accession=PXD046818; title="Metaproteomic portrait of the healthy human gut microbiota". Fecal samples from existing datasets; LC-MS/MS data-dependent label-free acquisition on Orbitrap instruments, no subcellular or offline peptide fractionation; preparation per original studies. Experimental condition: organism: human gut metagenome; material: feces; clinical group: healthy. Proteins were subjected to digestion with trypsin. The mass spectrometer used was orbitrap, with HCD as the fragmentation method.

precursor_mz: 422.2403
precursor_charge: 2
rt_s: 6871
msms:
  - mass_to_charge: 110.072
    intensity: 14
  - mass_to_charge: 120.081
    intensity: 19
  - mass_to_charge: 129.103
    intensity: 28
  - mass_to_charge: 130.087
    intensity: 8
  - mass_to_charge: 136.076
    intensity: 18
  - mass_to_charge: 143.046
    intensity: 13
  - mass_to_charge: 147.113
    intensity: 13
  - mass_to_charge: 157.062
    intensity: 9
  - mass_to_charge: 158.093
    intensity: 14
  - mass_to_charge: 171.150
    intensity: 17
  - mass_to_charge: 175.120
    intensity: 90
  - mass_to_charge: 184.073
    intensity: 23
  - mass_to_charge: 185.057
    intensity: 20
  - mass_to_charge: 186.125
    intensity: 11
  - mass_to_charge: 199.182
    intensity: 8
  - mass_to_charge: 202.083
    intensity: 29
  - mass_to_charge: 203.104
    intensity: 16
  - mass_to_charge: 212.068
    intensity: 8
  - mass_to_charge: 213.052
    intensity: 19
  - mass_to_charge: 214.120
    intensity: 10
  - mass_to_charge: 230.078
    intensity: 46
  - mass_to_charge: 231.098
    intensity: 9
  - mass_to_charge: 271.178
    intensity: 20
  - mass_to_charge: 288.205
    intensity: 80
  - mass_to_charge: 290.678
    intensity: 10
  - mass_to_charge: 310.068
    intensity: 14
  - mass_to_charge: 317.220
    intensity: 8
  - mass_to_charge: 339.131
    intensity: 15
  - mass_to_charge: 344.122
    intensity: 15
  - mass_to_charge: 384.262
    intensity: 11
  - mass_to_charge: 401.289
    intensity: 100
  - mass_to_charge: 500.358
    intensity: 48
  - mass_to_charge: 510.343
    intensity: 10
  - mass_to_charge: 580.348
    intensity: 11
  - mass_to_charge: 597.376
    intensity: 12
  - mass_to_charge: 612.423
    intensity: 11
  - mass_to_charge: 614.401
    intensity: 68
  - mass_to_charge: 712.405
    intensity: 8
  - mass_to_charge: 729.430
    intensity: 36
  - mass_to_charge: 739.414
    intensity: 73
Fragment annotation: y1-17 = 158.093, y1 = 175.120, internal NV-28 = 186.125, a2 = 202.083, b2-18 = 212.068, b2-17 = 213.052, internal NV = 214.120, b2 = 230.078, y2-17 = 271.178, y2 = 288.205, b3 = 344.122, y3-17 = 384.262, y3 = 401.289, y4 = 500.358, y5-17 = 597.376, y5 = 614.401, y6-17 = 712.405, y6 = 729.430
Leading candidate: NDNVIIR
Match confidence: weak, 50%
Alternative assignments: NNDVIIR, very weak, 25%
Measured neutral mass: 842.466 Da